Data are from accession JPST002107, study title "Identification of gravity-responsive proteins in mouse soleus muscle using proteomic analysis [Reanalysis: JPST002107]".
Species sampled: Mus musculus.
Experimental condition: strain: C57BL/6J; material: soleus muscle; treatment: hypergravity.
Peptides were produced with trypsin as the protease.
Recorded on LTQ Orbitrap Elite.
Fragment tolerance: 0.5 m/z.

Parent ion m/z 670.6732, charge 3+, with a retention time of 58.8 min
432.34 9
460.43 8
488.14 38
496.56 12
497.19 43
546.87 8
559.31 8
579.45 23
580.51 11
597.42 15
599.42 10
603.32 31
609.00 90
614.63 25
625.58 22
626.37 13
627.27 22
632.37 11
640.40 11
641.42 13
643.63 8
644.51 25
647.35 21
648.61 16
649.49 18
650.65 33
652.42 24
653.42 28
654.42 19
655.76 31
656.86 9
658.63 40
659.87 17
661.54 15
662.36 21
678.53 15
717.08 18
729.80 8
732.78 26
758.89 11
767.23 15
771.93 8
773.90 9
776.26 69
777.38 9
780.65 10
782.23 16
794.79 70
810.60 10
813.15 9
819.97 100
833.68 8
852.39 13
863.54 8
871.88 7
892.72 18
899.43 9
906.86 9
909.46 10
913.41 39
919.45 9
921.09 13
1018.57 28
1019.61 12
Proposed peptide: ADWSSLSRDEK[Carbamidomethyl]VQLYR
Confidence in the match: high
Molecular formula: C87H136N26O29; Error: +0.6 ppm; Backbone bonds with an ion: 7 of 15; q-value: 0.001; From protein: Cytochrome c oxidase subunit 4 isoform 1, mitochondrial (Cox4i1, P19783); Species: Mus musculus; Observed mass: 2008.998 Da; Order not fixed by the main ion series: A1-D2, W3-S4, S5-D9, L14-R16
What each peak is:
432.34 9 ?
460.43 8 b4
488.14 38 ?
496.56 12 ?
497.19 43 ?
546.87 8 ?
559.31 8 ?
579.45 23 y4
580.51 11 y4 iso1
597.42 15 ?
599.42 10 ?
603.32 31 ?
609.00 90 y14 3+
614.63 25 ?
625.58 22 ?
626.37 13 ?
627.27 22 ?
632.37 11 y9 2+ or a6
640.40 11 ?
641.42 13 ?
643.63 8 ?
644.51 25 ?
647.35 21 ?
648.61 16 ?
649.49 18 ?
650.65 33 ?
652.42 24 ?
653.42 28 ?
654.42 19 ?
655.76 31 ?
656.86 9 ?
658.63 40 ?
659.87 17 ?
661.54 15 ?
662.36 21 ?
678.53 15 y5
717.08 18 ?
729.80 8 ?
732.78 26 ?
758.89 11 ?
767.23 15 ?
771.93 8 ?
773.90 9 ?
776.26 69 y12 2+
777.38 9 ?
780.65 10 b13 2+
782.23 16 ?
794.79 70 ?
810.60 10 ?
813.15 9 ?
819.97 100 ?
833.68 8 ?
852.39 13 ?
863.54 8 y6
871.88 7 ?
892.72 18 ?
899.43 9 ?
906.86 9 ?
909.46 10 ?
913.41 39 ?
919.45 9 ?
921.09 13 ?
1018.57 28 b9
1019.61 12 b9 iso1